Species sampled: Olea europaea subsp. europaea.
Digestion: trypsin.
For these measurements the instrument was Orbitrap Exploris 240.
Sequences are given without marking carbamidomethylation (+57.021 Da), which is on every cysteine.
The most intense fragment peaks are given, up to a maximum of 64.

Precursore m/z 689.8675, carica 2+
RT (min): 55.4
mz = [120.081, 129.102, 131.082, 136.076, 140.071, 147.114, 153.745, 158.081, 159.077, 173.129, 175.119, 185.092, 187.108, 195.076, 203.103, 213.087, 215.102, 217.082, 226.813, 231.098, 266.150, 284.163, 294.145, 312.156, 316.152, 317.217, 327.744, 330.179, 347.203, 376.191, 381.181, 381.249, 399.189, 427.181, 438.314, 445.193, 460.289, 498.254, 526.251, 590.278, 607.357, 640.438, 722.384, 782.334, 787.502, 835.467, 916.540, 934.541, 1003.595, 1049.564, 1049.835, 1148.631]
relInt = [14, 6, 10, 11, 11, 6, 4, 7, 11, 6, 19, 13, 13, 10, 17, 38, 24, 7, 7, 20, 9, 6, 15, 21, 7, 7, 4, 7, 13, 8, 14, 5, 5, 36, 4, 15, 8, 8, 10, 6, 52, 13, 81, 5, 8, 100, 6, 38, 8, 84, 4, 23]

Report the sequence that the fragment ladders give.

Taking the precursor at m/z 689.8675 with its charge of 2+, we get a neutral mass of 1377.720 Da.

y-ion series, C-terminus onward, starting at 19.018 (water plus a proton):
y1 175.119: +156.101 = R
y3 347.203: +172.084 = a mass that would fit A + T
y4 460.289: +113.086 = L/I
y5 607.357: +147.068 = F
y6 722.384: +115.027 = D
y7 835.467: +113.083 = L/I
y8 934.541: +99.074 = V
y9 1049.564: +115.023 = D
y10 1148.631: +99.067 = V
The whole peptide (MH+) lies 230.10 above the last y ion, matching a mass that would fit E + T, or M + V

Reading the b ions from the N-terminus, with a proton (1.007) as the start:
b2 231.098: +230.091 = a mass that would fit E + T, or M + V
b4 445.193: +214.095 = a mass that would fit D + V

Result: [gap 230.091]VDVLDFL[gap 172.084]R, incomplete where a mass is shown. L is written for L/I.

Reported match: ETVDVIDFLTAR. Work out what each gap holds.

230.091 Da is ET, whose residues add up to 230.090.
172.084 Da is TA, whose residues add up to 172.085.
Its calculated mass is 1377.714 Da, and the precursor gives 1377.720.

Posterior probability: 0.99
Ion assignments: 175.119 is y1, 347.203 is y3, 460.289 is y4, 607.357 is y5, 722.384 is y6, 835.467 is y7, 934.541 is y8, 1049.564 is y9, 1148.631 is y10, 231.098 is b2, 445.193 is b4, 330.179 is y3-NH3, 213.087 is b2-H2O, 312.156 is b3-H2O, 427.181 is b4-H2O, 526.251 is b5-H2O, 203.103 is a2, 187.108 is internal-VD-CO, 215.102 is internal-VD, 316.152 is internal-TVD, 120.081 is immonium F